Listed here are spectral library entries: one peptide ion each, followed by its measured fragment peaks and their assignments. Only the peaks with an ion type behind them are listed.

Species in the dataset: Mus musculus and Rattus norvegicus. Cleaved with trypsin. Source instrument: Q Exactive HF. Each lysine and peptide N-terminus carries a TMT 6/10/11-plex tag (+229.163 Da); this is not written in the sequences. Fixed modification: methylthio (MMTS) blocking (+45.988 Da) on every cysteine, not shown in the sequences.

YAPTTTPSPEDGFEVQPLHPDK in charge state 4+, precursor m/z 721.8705
- 110.07 | 344 (imm(H))
- 120.08 | 633 (imm(F))
- 136.07 | 68 (imm(Y))
- 157.10 | 194 (internal PS-CO)
- 167.08 | 132 (internal PS-H2O)
- 185.09 | 150 (internal PS)
- 199.11 | 173 (internal PT)
- 227.10 | 124 (internal PE)
- 230.17 | 999 (cleaved tag)
- 342.13 | 240 (internal PED)
- 365.24 | 164 (a1)
- 376.27 | 524 (y1)
- 393.23 | 447 (b1)
- 436.27 | 145 (a2)
- 464.27 | 708 (b2)
- 468.28 | 103 (y6^2+)
- 588.35 | 776 (y3)
- 612.98 | 167 (y14^3+)
- 613.31 | 247 (y14^3+ isotope)
- 646.36 | 53 (y9^2+)
- 662.37 | 208 (b4)
- 725.41 | 101 (y4)
- 745.40 | 227 (b5-H2O)
- 748.41 | 147 (y11^2+)
- 763.41 | 152 (b5)
- 805.92 | 153 (y12^2+)
- 846.45 | 142 (b6-H2O)
- 864.46 | 365 (b6)
- 918.96 | 213 (y14^2+)
- 935.54 | 209 (y6)
- 1011.01 | 102 (y16^2+)
- 1048.55 | 119 (b8)
Probability: 0.99

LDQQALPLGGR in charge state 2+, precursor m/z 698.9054
- 112.09 | 113 (imm(R-NH3))
- 158.09 | 222 (y1-NH3)
- 175.12 | 120 (y1)
- 183.15 | 387 (internal LP-CO)
- 211.14 | 89 (internal LP)
- 230.17 | 999 (cleaved tag)
- 244.09 | 253 (internal DQ)
- 272.13 | 96 (y3-NH3)
- 315.26 | 257 (a1)
- 343.25 | 351 (b1)
- 458.28 | 951 (b2)
- 482.27 | 184 (y5-NH3)
- 499.30 | 408 (y5)
- 586.34 | 423 (b3)
- 683.41 | 93 (y7)
- 686.40 | 76 (a4)
- 690.40 | 263 (precursor-NH3^2+)
- 714.40 | 428 (b4)
- 785.43 | 294 (b5)
- 811.47 | 80 (y8)
- 898.51 | 533 (b6)
- 939.54 | 474 (y9)
- 1054.56 | 286 (y10)
Probability: 0.99

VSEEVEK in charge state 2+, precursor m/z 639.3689
- 230.17 | 999 (cleaved tag)
- 301.24 | 191 (a1)
- 329.24 | 159 (b1)
- 376.27 | 224 (y1)
- 416.27 | 69 (b2)
- 505.32 | 67 (y2)
- 517.31 | 76 (a3)
- 545.31 | 122 (b3)
- 604.38 | 54 (y3)
- 630.36 | 51 (precursor-H2O^2+)
- 646.36 | 49 (a4)
- 674.35 | 144 (b4)
- 733.42 | 49 (y4)
- 773.42 | 52 (b5)
- 902.47 | 61 (b6)
- 949.50 | 203 (y6)
Probability: 0.99

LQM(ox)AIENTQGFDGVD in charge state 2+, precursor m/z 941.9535
- 120.08 | 793 (imm(F))
- 177.10 | 303 (internal GF-CO)
- 205.10 | 147 (internal GF)
- 216.10 | 131 (internal NT)
- 230.17 | 839 (cleaved tag)
- 272.12 | 123 (y3-H2O)
- 315.26 | 324 (a1)
- 320.12 | 232 (internal GFD)
- 343.25 | 589 (b1)
- 443.31 | 180 (a2)
- 471.31 | 999 (b2)
- 554.35 | 540 (b3-CH4SO)
- 618.34 | 350 (b3)
- 625.38 | 507 (b4-CH4SO)
- 661.39 | 140 (a4)
- 689.38 | 560 (b4)
- 738.47 | 231 (b5-CH4SO)
- 774.47 | 108 (a5)
- 802.46 | 843 (b5)
- 867.51 | 249 (b6-CH4SO)
- 931.51 | 559 (b6)
- 981.55 | 174 (b7-CH4SO)
- 1045.55 | 344 (b7)
- 1146.60 | 227 (b8)
- 1274.66 | 170 (b9)
Probability: 0.99

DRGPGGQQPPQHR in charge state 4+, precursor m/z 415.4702
- 110.07 | 539 (imm(H))
- 112.09 | 82 (imm(R-NH3))
- 175.12 | 581 (y1)
- 230.17 | 229 (cleaved tag)
- 312.18 | 145 (y2)
- 356.70 | 153 (b5^2+)
- 385.21 | 557 (b6^2+)
- 423.21 | 172 (y3-NH3)
- 449.24 | 646 (b7^2+)
- 513.27 | 261 (b8^2+)
- 537.29 | 999 (y4)
- 541.29 | 519 (b3-NH3)
- 634.34 | 178 (y5)
Probability: 0.99